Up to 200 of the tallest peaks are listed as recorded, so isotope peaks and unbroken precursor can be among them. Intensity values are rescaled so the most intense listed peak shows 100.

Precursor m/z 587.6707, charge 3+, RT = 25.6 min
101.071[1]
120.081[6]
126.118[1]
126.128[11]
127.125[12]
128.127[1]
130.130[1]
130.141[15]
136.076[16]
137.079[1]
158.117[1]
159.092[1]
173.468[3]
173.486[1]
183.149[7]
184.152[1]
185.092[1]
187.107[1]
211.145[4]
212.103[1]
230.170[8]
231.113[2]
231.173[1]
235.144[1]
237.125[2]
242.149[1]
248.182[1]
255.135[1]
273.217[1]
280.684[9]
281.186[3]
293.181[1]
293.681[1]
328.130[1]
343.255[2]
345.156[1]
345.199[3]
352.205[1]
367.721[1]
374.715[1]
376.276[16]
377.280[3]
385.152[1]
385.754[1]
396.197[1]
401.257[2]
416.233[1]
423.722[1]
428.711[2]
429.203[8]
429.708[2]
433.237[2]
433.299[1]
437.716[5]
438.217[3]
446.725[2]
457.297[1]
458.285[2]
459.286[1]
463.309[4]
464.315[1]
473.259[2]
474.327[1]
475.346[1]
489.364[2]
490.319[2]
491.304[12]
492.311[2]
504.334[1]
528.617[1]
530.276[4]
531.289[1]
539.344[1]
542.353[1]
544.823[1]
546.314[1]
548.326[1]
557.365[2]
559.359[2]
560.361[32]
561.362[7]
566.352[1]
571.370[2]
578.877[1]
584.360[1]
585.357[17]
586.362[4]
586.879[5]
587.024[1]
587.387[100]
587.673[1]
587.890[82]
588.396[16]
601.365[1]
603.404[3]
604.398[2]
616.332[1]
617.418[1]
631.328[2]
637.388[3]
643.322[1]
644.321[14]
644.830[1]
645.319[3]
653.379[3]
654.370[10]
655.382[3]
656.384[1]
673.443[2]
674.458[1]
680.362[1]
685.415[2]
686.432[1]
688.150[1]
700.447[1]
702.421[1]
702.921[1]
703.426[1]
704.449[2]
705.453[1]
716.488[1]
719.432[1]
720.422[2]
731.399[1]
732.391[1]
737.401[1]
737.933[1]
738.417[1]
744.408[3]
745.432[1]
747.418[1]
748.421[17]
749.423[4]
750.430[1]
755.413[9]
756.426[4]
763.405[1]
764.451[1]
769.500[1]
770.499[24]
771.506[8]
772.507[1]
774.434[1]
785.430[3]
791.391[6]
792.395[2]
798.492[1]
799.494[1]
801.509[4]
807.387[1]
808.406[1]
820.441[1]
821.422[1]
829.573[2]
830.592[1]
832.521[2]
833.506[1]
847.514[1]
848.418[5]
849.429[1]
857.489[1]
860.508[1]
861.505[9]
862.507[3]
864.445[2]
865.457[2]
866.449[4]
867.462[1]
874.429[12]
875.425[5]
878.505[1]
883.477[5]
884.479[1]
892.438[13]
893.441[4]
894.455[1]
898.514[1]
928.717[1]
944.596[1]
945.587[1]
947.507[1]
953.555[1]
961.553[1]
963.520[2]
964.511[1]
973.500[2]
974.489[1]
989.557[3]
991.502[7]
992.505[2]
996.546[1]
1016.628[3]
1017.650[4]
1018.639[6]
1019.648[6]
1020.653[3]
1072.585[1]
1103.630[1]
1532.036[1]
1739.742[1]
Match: [+229.1629]-DAGGNFTVPLPSK[+229.1629]
P(correct): 0.99
Mods: a TMT 6/10/11-plex tag on the N-terminus and a TMT 6/10/11-plex tag on K13; Molecular formula: C74[13C]8H131N17[15N]2O23; Theoretical neutral mass: 1759.9874 Da; Mass error: +1.6 ppm; Explained intensity: 32%; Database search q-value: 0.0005; From protein: Uncharacterized protein (CHLRE_07g319300v5, A0A2K3DIY0); Residues: 582-594; Species: Chlamydomonas reinhardtii; Precursor neutral mass: 1759.990 Da; Order taken from the database: none
Ions assigned:
* 560.361 = y3
* 770.499 = y5
* 376.276 = y1
* 130.141 = tag reporter
* 644.321 = b5
* 892.438 = b7
* 127.125 = tag reporter
* 874.429 = b7-H2O
* 126.128 = tag reporter
* 280.684 = y3 2+
* 230.170 = whole tag
* 771.506 = y5 isotope
* 991.502 = b8
* 561.362 = y3 isotope
* 791.391 = b6
* 120.081 = immonium F
* 875.425 = b7-H2O isotope
* 893.441 = b7 isotope
* 530.276 = b4
* 463.309 = y2
* 377.280 = y1 isotope
* 645.319 = b5 isotope
* 281.186 = y3 2+ isotope
* 345.199 = b1
* 992.505 = b8 isotope
* 973.500 = b8-H2O
* 673.443 = y4
* 473.259 = b3
* 792.395 = b6 isotope
* 864.445 = a7
* 974.489 = b8-NH3
* 385.754 = y5 2+
* 542.353 = y3-H2O
* 587.673 = precursor 3+
* 416.233 = b2
* 130.130 = tag reporter
* 128.127 = tag reporter
* 464.315 = y2 isotope
* 772.507 = y5 2nd isotope
* 126.118 = tag reporter
* 231.173 = whole tag isotope

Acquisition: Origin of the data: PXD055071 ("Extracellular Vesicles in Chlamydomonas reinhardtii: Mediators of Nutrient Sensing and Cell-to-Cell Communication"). Species sampled: Chlamydomonas reinhardtii. Sample conditions: material: extracellular vesicles from culture medium. The proteins were cleaved with trypsin. Fragmentation was carried out by HCD, with Orbitrap Fusion as the instrument.